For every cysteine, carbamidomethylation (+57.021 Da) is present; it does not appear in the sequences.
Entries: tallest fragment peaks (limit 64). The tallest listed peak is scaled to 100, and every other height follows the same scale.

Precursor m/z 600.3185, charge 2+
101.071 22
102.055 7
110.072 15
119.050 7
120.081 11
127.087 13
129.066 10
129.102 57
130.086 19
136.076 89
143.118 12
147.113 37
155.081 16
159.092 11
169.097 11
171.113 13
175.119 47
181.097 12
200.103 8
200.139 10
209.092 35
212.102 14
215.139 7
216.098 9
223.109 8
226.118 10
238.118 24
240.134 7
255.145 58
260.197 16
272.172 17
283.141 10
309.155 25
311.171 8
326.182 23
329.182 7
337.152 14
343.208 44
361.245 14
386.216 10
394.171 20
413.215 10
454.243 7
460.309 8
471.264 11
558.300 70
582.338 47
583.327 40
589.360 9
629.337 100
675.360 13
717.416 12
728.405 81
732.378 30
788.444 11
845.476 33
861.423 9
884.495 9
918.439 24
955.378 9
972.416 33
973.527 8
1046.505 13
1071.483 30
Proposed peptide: EPGAGAQEVTLK
Chance of being right: 99%
Calculated mass: 1198.6194 Da | Bonds covered: 9 of 11 | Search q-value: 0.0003 | From protein: Protein FAM171A1 (FAM171A1, Q5VUB5) | Protein positions: 26-37 | Species: Homo sapiens | Stretches of unproven order: E1-P2, G3-A4
Peak annotations: imm Q 101.071 | a(1) 102.055 | y(1)-H2O 129.102 | y(1)-NH3 130.086 | y(1) 147.113 | b(2)-H2O 209.092 | y(2) 260.197 | b(4)-H2O 337.152 | y(3) 361.245 | y(7)-NH3++ 386.216 | b(5)-H2O 394.171 | y(4) 460.309 | y(5) 589.360 | y(6) 717.416 | y(7) 788.444 | y(8) 845.476 | y(10) 973.527

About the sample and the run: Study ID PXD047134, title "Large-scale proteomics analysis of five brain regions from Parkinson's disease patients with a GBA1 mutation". Taxon: Homo sapiens. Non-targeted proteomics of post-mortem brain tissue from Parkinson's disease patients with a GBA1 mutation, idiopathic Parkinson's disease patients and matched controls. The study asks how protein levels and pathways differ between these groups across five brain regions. Sample details: material: brain tissue; clinical group: idiopathic Parkinson's disease. Proteolysis was carried out with trypsin. Which instrument and fragmentation? Q Exactive HF and HCD.